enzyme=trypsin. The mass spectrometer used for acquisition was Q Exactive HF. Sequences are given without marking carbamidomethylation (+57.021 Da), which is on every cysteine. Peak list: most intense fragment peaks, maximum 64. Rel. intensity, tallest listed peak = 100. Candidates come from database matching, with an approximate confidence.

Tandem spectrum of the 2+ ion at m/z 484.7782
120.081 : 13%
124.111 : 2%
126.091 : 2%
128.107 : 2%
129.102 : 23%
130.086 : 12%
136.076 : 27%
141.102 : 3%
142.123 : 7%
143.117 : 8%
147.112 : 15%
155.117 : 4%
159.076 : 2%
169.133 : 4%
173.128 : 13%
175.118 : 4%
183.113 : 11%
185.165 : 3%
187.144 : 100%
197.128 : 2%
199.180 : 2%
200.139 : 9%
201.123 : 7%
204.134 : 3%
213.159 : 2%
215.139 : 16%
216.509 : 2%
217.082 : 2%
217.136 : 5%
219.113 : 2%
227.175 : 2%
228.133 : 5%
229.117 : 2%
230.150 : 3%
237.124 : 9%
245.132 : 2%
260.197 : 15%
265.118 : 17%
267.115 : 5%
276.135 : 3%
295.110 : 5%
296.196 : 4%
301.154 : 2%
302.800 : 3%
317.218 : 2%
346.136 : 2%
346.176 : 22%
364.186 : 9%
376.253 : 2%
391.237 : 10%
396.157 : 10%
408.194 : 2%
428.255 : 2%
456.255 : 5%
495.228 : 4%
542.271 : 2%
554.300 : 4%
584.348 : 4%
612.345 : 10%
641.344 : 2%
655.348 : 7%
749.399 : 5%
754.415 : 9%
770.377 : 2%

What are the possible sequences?
* TLVTYMLK (confidence 99%)

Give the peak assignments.
147.112 -> y1, 260.197 -> y2, 391.237 -> y3, 554.300 -> y4, 655.348 -> y5, 754.415 -> y6, 215.139 -> b2, 129.102 -> y1-18, 130.086 -> y1-17, 197.128 -> b2-18, 296.196 -> b3-18, 187.144 -> a2, 173.128 -> internal VT-28, 183.113 -> internal VT-18, 185.165 -> internal LV-28, 201.123 -> internal VT, 213.159 -> internal LV, 217.136 -> internal ML-28, 237.124 -> internal TY-28, 245.132 -> internal ML, 265.118 -> internal TY, 267.115 -> internal YM-28, 295.110 -> internal YM, 346.176 -> internal VTY-18, 364.186 -> internal VTY, 396.157 -> internal TYM, 408.194 -> internal YML, 495.228 -> internal VTYM, 136.076 -> imm(Y)

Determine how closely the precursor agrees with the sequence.
Theory gives m/z 484.7779; the error is then +0.6 ppm.

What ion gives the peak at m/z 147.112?
m/z 147.112, ion y1, the last residue (K), charge 1+.

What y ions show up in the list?
y1, y2, y3, y4, y5 and y6.

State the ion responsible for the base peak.
The peak at m/z 187.144 comes from a2, that is, the first 2 residues (TL), charge 1+, minus CO.